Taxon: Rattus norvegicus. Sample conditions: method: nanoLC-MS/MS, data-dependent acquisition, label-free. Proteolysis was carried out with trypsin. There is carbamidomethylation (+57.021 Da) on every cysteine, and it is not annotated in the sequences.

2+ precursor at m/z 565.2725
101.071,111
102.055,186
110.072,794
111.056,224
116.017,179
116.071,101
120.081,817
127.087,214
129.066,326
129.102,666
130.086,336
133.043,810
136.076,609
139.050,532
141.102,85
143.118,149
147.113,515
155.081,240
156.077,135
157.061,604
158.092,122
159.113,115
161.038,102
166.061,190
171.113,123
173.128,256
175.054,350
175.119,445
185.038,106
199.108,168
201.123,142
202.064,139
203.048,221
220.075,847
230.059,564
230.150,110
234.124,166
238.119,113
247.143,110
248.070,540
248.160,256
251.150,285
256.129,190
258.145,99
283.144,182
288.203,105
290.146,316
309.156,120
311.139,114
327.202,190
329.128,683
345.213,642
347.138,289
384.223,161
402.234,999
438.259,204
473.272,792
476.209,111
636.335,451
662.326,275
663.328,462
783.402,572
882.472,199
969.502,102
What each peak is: 101.071 int AG-28, 120.081 immonium F, 127.087 int GP-28, 129.066 int AG, 129.102 y1-18, 130.086 y1-17, 133.043 a1, 136.076 immonium Y, 147.113 y1, 155.081 int GP, 171.113 int PT-28, 199.108 int PT, 220.075 a2, 230.059 b2-18, 230.150 y2-18, 238.119 int GPT-18, 247.143 int VF, 248.070 b2, 248.160 y2, 256.129 int GPT, 283.144 int FY-28, 311.139 int FY, 327.202 y3-18, 329.128 b3-18, 345.213 y3, 347.138 b3, 384.223 y4-18, 402.234 y4, 473.272 y5, 636.335 y6, 783.402 y7, 882.472 y8, 969.502 y9
Ranked matches: {"CSVFYAGPTK": "99%"}
Chemical formula: C51H76N12O15S; Mass error: +2.7 ppm; Cleavages seen: 9 of 9; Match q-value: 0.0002; Precursor neutral mass: 1128.530 Da